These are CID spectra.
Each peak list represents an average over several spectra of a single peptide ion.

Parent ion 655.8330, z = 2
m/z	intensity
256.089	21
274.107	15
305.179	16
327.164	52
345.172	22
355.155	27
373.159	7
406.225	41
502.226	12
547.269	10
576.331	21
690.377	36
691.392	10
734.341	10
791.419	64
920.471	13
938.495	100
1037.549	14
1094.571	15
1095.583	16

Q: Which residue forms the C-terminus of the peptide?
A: Lysine (K)

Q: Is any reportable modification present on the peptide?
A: No, nothing to report.

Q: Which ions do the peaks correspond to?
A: 305.179 y3 +SAK; 406.225 y4 +T; 576.331 y6 +AV; 690.377 y7 +N; 791.419 y8 +T; 938.495 y9 +F; 1037.549 y10 +V; 1094.571 y11 +G; 274.107 b3 +ESG; 920.471 y9-H2O; 256.089 b3-H2O; 355.155 b4-H2O; 502.226 b5-H2O; 691.392 y7 iso1; 1095.583 y11 iso1

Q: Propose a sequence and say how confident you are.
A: ESGVFTNAVTSAK (very strong, 99%)

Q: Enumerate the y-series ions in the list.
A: y3, y4, y6, y7, y8, y9, y10 and y11.

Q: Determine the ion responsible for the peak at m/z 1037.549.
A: The peak at m/z 1037.549 is y10: the last 10 residues (VFTNAVTSAK), charge 1+.

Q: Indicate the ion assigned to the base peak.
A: m/z 938.495 corresponds to y9, i.e. the last 9 residues (FTNAVTSAK), charge 1+.